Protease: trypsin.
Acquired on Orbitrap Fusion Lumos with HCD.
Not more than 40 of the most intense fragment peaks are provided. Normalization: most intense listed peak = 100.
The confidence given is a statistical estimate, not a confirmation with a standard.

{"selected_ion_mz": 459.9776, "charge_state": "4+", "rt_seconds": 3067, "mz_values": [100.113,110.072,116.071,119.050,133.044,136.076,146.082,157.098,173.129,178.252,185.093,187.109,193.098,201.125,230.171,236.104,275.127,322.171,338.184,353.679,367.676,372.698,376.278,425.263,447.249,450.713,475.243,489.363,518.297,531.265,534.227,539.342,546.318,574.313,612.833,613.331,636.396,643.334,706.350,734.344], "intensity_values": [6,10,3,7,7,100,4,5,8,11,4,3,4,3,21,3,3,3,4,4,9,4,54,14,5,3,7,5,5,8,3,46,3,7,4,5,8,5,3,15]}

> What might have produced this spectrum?
LSHHVC(cam)PSC(cam)GYYK(tmt)
Probability: 99%

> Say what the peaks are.
imm. H at 110.072, imm. C(cam) at 133.044, imm. Y at 136.076, internal-PS-CO at 157.098, a(2) at 173.129, internal-PS at 185.093, b(2) at 201.125, whole tag at 230.171, internal-HH at 275.127, b(3) at 338.184, b(6)++ at 367.676, y(1) at 376.278, a(4) at 447.249, b(8)-H2O++ at 450.713, b(4) at 475.243, internal-HHVC(cam) at 534.227, y(2) at 539.342, a(5) at 546.318, b(5) at 574.313, a(6) at 706.350, b(6) at 734.344

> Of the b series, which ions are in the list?
b2, b3, b4, b5 and b6.